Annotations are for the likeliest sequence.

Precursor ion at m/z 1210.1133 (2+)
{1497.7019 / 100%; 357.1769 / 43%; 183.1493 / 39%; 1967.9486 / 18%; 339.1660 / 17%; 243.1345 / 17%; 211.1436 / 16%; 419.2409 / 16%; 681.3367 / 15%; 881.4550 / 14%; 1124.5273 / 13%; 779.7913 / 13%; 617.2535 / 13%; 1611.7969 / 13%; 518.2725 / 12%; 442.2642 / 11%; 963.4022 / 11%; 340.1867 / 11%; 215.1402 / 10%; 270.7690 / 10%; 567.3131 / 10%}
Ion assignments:
1497.7019	y(12)+
357.1769	int PTSA
183.1493	int PL-CO
243.1345	b(2)+
211.1436	int PL
681.3367	y(5)+
881.4550	y(7)+
617.2535	int PFENE
518.2725	y(4)+
340.1867	b(3)+
215.1402	a(2)+
567.3131	int PLPTSA
Best hit: LEPLPTSALPFENESLYANWK
Confidence: fairly confident, 90%
PTMs: none; Error: +0.5 ppm; Backbone bonds with an ion: 6 of 20; Source protein: 30S ribosomal protein S1 isogeny A (KK1_027141, A0A151S8I8); Location: 284-304; Observed mass: 2418.212 Da; Order not fixed by the main ion series: L1-E2, L4-L9, P10-E14, S15-L16, A18-K21

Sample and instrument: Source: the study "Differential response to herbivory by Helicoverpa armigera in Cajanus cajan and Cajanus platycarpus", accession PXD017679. The sample derives from Cajanus cajan. Sample details: material: leaf. enzyme=trypsin. The instrument used was Q Exactive HF.